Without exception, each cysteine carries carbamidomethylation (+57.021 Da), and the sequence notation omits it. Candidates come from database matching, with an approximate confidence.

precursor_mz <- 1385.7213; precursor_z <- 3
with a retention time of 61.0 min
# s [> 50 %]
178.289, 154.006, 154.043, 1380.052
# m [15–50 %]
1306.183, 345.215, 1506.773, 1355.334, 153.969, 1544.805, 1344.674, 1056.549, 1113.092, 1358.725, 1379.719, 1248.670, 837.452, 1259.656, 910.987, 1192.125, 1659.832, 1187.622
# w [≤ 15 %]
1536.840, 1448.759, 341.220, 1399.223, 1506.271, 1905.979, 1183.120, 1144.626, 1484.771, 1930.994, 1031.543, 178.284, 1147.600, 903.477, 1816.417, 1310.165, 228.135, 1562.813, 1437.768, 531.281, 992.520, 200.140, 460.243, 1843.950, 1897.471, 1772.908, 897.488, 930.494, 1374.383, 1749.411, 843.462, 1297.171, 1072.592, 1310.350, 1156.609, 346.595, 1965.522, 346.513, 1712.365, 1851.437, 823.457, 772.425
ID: NIILAAHTTHDHIVHFYQLSALDWVDITSALQADPTK
Assignment confidence: 99%
Chemical formula: C189H288N50O56; Cleavages seen: 26 of 36; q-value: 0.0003; Protein match: Hydrogenase-2 large chain (hybC, P0ACE1); Taxon: Escherichia coli; Precursor neutral mass: 4154.142 Da; Order taken from the database: N1-I2, A5-H10, H12-I13, L31-Q32, P35-K37
Peak annotations: 200.140 [a2] | 228.135 [b2] | 341.220 [b3] | 345.215 [y3] | 460.243 [y4] | 531.281 [y5] | 772.425 [y7] | 837.452 [b15^2] | 843.462 [y8] | 910.987 [b16^2] | 930.494 [y9] | 992.520 [b17^2] | 1031.543 [y10] | 1056.549 [b18^2] | 1072.592 [b10] | 1113.092 [b19^2] | 1144.626 [y11] | 1147.600 [b20-18^2] | 1156.609 [b20^2] | 1183.120 [b21-18^2] | 1187.622 [b11] | 1192.125 [b21^2] | 1248.670 [b22^2] | 1259.656 [y12] | 1297.171 [b23-18^2] | 1306.183 [b23^2] | 1310.165 [y23^2] | 1358.725 [y13] | 1379.719 [precursor-18^3] | 1380.052 [precursor-17^3] | 1399.223 [b24^2] | 1437.768 [b13] | 1448.759 [b25^2] | 1484.771 [y26^2] | 1506.271 [b26^2] | 1506.773 [b26^2 M+1] | 1536.840 [b14] | 1544.805 [y14] | 1562.813 [b27^2] | 1659.832 [y15] | 1772.908 [y16] | 1843.950 [y17] | 1851.437 [y33^2] | 1897.471 [b34-17^2] | 1905.979 [b34^2] | 1930.994 [y18]

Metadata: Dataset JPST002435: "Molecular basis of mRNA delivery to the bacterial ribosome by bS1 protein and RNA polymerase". Material from Escherichia coli was analysed. Sample details: fraction: peptide SEC fraction 5. The digestion used trypsin. Instrument: Orbitrap Fusion Lumos, HCD.